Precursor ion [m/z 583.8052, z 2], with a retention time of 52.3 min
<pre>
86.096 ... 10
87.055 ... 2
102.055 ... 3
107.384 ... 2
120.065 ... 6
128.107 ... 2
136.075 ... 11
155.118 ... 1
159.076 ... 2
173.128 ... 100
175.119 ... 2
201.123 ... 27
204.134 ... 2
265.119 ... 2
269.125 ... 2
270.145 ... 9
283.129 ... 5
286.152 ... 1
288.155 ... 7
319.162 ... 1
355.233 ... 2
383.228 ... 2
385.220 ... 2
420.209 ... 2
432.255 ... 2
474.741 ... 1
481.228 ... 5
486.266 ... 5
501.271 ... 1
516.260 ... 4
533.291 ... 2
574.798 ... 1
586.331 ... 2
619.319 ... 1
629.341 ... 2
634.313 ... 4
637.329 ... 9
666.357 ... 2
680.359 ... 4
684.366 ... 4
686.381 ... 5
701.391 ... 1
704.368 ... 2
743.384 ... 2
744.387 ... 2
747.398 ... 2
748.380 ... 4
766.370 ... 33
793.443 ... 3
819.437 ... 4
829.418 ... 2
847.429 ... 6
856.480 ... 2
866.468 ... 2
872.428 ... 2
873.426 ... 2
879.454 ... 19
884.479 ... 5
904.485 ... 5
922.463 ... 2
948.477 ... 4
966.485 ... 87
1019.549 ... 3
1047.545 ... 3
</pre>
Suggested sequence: TGSQLFLTDGK [fairly high]
Modified residues: none; Theoretical neutral mass: 1165.5979 Da; Precursor mass error: -1.8 ppm; Cleavages seen: 7 of 10; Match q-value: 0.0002; Neutral mass: 1165.596 Da; Order taken from the database: T1-G2, S3-Q4, G10-K11
Fragment ions:
<pre>
86.096 ... 10 "immonium L/I"
87.055 ... 2 "?"
102.055 ... 3 "?"
107.384 ... 2 "?"
120.065 ... 6 "?"
128.107 ... 2 "?"
136.075 ... 11 "?"
155.118 ... 1 "?"
159.076 ... 2 "b2+"
173.128 ... 100 "?"
175.119 ... 2 "?"
201.123 ... 27 "?"
204.134 ... 2 "y2+"
265.119 ... 2 "?"
269.125 ... 2 "?"
270.145 ... 9 "?"
283.129 ... 5 "?"
286.152 ... 1 "?"
288.155 ... 7 "?"
319.162 ... 1 "y3+"
355.233 ... 2 "?"
383.228 ... 2 "?"
385.220 ... 2 "?"
420.209 ... 2 "y4+"
432.255 ... 2 "?"
474.741 ... 1 "?"
481.228 ... 5 "?"
486.266 ... 5 "?"
501.271 ... 1 "?"
516.260 ... 4 "y5-NH3+"
533.291 ... 2 "y5+"
574.798 ... 1 "p-H2O++"
586.331 ... 2 "?"
619.319 ... 1 "?"
629.341 ... 2 "?"
634.313 ... 4 "b6+"
637.329 ... 9 "?"
666.357 ... 2 "?"
680.359 ... 4 "y6+"
684.366 ... 4 "?"
686.381 ... 5 "?"
701.391 ... 1 "?"
704.368 ... 2 "?"
743.384 ... 2 "?"
744.387 ... 2 "?"
747.398 ... 2 "b7+"
748.380 ... 4 "?"
766.370 ... 33 "?"
793.443 ... 3 "y7+"
819.437 ... 4 "?"
829.418 ... 2 "?"
847.429 ... 6 "?"
856.480 ... 2 "?"
866.468 ... 2 "?"
872.428 ... 2 "?"
873.426 ... 2 "?"
879.454 ... 19 "?"
884.479 ... 5 "?"
904.485 ... 5 "y8-NH3+"
922.463 ... 2 "?"
948.477 ... 4 "?"
966.485 ... 87 "?"
1019.549 ... 3 "?"
1047.545 ... 3 "y10-H2O+"
</pre>

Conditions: The specimen is from Arabidopsis thaliana. Sample conditions: genotype: DCS3 overexpression (HA tag); treatment: immunoprecipitation bait DCS3 (HA tag). Enzyme used for proteolysis: trypsin. For these measurements the instrument was Orbitrap Fusion and fragmentation was done by HCD.